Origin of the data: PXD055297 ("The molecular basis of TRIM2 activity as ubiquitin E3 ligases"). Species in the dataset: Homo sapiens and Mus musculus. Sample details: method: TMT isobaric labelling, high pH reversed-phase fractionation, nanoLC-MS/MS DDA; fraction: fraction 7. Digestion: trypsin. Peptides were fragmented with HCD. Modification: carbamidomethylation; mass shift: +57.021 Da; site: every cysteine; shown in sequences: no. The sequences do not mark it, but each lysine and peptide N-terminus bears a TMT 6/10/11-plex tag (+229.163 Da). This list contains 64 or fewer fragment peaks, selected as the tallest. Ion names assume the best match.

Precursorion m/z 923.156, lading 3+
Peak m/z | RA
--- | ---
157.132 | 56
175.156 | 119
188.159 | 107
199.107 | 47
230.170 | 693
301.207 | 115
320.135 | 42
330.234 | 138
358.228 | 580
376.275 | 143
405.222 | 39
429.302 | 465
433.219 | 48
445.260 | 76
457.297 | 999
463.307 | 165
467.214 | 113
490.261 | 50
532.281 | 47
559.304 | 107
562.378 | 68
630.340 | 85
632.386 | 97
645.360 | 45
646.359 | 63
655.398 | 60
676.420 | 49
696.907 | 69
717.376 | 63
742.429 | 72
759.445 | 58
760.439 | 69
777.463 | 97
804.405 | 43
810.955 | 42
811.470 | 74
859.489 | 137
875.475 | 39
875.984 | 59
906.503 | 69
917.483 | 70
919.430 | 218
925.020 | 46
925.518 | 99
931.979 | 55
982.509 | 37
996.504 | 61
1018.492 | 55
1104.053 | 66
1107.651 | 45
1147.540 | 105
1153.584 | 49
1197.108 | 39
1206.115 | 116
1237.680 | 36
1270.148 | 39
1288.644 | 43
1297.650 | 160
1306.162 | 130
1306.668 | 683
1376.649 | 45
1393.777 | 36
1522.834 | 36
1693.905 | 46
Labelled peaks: y1 +K 376.28 | y2 +S 463.31 | y3 +V 562.38 | y4 +N 676.42 | y5 +T 777.46 | y6 +E 906.50 | y7++ +K 632.39 | y8++ +E 696.91 | y10++ +VE 810.96 | y11++ +E 875.48 | y12++ +V 925.02 | b1 +Q 358.23 | b2 +S 445.26 | b3 +N 559.30 | b4 +A 630.34 | b5 +S 717.38 | b6 +S 804.41 | b7 +D 919.43 | b8 +V 1018.49 | b9 +E 1147.54 | y5-NH3 760.44 | y17-NH3++ 1153.58 | y18-NH3++ 1197.11 | a1 330.23 | parent-NH3+++ 917.48 | intact tag 230.17 | y11++ iso1 875.98 | y12++ iso1 925.52
Suggested sequence: QSNASSDVEVEEKETNVSK [almost certain]
PTMs: only the fixed ones
Molecular formula: C107[13C]12H198N27[15N]3O44
Theoretical neutral mass: 2766.4492 Da
Share of listed intensity explained: 44%
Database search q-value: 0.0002